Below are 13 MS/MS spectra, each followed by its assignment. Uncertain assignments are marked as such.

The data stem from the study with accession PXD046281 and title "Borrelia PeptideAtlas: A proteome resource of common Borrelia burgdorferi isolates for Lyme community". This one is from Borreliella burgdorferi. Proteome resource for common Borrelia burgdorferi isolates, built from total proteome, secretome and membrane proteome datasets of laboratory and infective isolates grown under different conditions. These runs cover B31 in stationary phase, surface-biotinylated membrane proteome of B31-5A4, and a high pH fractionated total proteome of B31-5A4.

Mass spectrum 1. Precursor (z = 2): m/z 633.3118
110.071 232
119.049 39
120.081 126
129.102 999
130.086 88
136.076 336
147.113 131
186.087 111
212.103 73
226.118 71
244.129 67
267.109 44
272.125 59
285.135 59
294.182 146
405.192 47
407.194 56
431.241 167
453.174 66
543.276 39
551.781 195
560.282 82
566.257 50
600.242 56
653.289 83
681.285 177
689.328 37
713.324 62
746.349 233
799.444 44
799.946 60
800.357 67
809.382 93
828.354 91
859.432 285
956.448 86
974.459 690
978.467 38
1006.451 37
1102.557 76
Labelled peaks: 147.113: y1; 746.349: y6; 859.432: y7; 974.459: y8; 1102.557: y9; 551.781: y9++; 407.194: b3; 129.102: y1-H2O; 130.086: y1-NH3; 956.448: y8-H2O; 244.129: int. KD; 600.242: int. KDLY[+79.9663]; 136.076: imm(Y)
Best candidate: YKDLY[+79.9663]VSGLK
Probability correct: 99%
Share of listed intensity explained: 60%
Stretches of unproven order: Y5-L9

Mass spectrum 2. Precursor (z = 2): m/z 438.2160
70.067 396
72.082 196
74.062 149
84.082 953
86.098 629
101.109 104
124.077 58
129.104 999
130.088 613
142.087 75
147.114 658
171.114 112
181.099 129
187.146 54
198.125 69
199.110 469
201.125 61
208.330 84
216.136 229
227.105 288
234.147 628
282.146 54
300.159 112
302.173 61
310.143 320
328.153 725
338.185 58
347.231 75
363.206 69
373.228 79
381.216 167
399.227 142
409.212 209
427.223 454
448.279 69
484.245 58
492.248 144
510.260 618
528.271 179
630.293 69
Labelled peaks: none
Best candidate: unassigned

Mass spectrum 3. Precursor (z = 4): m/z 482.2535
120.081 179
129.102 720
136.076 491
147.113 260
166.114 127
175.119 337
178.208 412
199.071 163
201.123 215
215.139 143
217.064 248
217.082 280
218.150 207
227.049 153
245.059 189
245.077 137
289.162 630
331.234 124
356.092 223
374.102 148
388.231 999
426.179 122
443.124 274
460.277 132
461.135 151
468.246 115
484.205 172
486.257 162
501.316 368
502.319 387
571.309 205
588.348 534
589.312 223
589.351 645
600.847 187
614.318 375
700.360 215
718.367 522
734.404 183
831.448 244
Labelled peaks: none
Best candidate: unidentified

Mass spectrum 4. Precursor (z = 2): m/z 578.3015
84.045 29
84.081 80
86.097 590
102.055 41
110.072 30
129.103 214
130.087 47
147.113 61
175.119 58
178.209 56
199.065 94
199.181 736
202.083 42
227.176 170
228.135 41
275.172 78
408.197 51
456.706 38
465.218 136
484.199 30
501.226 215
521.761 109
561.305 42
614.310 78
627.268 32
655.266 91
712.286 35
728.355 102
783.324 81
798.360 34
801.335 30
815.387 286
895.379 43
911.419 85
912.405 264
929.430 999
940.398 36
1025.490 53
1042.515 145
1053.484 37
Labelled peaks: none
Best candidate: no confident match

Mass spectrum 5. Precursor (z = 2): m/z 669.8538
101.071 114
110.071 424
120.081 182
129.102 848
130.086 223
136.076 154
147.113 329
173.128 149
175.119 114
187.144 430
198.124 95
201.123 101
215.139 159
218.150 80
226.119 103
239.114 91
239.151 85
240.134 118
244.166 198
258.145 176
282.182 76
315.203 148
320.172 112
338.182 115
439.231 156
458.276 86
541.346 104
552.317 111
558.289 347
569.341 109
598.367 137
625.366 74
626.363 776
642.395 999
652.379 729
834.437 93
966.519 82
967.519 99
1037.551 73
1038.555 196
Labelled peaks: none
Best candidate: unassigned

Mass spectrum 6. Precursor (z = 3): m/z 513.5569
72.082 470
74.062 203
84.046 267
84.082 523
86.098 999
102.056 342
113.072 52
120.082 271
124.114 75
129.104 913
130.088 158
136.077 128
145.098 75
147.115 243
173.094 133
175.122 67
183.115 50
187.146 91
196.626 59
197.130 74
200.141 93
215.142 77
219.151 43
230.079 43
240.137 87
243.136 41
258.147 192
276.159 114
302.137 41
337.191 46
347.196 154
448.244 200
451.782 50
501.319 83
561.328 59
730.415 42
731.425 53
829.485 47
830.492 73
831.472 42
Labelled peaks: none
Best candidate: no reliable match

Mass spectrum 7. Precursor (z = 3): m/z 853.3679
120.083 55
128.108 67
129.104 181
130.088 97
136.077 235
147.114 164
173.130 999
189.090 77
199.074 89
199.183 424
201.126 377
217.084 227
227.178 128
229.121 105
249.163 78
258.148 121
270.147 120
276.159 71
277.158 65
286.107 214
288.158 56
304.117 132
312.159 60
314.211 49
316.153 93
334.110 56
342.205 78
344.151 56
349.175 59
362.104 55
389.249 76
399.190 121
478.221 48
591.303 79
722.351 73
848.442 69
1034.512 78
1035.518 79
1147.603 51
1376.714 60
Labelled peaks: none
Best candidate: no reliable match

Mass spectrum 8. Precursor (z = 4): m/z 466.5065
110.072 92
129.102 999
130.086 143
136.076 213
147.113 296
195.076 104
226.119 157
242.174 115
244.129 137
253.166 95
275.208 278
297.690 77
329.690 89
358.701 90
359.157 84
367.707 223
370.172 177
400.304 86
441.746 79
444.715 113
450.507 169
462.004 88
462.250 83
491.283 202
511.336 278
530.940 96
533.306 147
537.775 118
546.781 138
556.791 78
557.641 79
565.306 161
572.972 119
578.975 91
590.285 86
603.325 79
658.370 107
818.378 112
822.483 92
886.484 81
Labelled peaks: none
Best candidate: no peptide assigned

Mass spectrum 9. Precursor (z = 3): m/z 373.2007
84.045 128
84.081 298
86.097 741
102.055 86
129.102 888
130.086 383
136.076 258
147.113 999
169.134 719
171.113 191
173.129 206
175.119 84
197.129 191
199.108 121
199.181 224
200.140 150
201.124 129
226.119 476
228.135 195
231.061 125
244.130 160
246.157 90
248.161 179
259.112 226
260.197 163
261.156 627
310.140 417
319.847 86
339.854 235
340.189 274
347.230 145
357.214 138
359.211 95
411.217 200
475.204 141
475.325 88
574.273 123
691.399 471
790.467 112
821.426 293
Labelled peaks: none
Best candidate: no peptide assigned

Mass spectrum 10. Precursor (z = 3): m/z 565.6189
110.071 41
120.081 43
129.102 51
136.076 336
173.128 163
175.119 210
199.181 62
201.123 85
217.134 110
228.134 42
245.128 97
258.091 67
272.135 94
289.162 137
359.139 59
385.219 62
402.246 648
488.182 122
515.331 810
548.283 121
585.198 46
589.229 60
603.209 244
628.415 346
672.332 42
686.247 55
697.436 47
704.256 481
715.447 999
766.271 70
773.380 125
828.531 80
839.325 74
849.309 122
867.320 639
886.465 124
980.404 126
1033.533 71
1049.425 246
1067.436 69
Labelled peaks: none
Best candidate: no confident match

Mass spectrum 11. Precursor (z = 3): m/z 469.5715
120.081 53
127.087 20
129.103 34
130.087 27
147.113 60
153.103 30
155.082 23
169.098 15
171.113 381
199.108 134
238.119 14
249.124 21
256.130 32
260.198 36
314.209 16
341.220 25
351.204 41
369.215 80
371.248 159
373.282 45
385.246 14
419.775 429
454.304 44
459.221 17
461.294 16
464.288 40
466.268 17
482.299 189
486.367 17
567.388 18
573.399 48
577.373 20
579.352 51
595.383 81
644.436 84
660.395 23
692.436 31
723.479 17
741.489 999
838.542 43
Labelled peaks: 147.113: y1; 260.198: y2; 171.113: b1; 369.215: b3; 482.299: b4; 723.479: b6; 129.103: y1-H2O; 130.087: y1-NH3; 351.204: b3-H2O; 464.288: b4-H2O; 341.220: a3; 454.304: a4
Best candidate: [+42.0106]-KTPIKIY[+79.9663]T[+79.9663]LK
Probability correct: 90%
Share of listed intensity explained: 28%
Stretches of unproven order: T2-P3, K5-I6, Y7-T8

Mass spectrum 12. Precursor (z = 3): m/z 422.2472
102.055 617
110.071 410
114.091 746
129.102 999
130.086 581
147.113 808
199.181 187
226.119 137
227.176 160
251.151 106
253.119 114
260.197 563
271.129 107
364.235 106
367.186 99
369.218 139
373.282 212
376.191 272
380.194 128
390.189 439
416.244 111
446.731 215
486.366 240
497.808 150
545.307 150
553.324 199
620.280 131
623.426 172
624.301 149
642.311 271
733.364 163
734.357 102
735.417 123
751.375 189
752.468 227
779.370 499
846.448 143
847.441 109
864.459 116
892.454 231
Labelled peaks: 147.113: y1; 260.197: y2; 373.282: y3; 486.366: y4; 227.176: b2; 779.370: b7; 892.454: b8; 129.102: y1-H2O; 130.086: y1-NH3; 199.181: a2; 751.375: a7; 864.459: a8; 416.244: p-H2O+++
Best candidate: IINGLT[+79.9663]SIILK
Probability correct: 85%
Could also be: IINGLTS[+79.9663]IILK (prob. 15%)
Localization is not certain.
Share of listed intensity explained: 46%
Stretches of unproven order: N3-S7

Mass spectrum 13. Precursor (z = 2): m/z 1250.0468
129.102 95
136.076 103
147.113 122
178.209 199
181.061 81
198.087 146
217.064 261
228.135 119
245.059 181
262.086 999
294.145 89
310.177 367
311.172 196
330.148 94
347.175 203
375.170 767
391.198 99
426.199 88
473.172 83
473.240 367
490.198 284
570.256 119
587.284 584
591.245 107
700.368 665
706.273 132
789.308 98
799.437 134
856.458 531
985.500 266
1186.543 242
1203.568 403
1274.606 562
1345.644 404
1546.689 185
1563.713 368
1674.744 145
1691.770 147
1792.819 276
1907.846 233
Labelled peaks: none
Best candidate: no confident match